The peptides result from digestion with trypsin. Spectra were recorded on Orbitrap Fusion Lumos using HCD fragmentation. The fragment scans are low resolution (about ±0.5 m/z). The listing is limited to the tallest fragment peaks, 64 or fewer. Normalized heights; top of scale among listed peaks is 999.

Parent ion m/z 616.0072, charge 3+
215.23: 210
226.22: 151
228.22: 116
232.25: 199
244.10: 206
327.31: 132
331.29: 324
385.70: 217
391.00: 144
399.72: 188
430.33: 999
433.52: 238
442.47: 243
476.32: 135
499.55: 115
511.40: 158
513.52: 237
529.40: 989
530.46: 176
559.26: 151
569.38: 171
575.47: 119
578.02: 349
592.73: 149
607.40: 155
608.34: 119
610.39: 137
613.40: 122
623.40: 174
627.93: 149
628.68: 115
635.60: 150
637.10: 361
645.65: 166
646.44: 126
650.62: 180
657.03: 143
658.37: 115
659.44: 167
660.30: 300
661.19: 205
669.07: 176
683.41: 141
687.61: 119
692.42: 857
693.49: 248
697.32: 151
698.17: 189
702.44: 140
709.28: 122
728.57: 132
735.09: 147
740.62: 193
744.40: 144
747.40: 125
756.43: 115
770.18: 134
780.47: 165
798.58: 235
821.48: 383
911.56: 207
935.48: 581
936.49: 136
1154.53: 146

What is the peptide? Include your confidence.
PTKALGETLNEYVVVGR
Posterior probability: 99%
Other possibilities: n/a

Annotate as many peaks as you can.
y4 (430.33), y5 (529.40), y6 (692.42), y8 (935.48), y7 (821.48), b11++ (578.02), y3 (331.29), y6 isotope (693.49), b10++ (513.52), b9 (911.56), y2 (232.25), b8++ (399.72), y5 isotope (530.46), b12++ or y12-H2O++ (659.44), b8-H2O (780.47), b5 (511.40), parent-H2O+++ (610.39), y8 isotope (936.49), b3 (327.31), y10++ (575.47)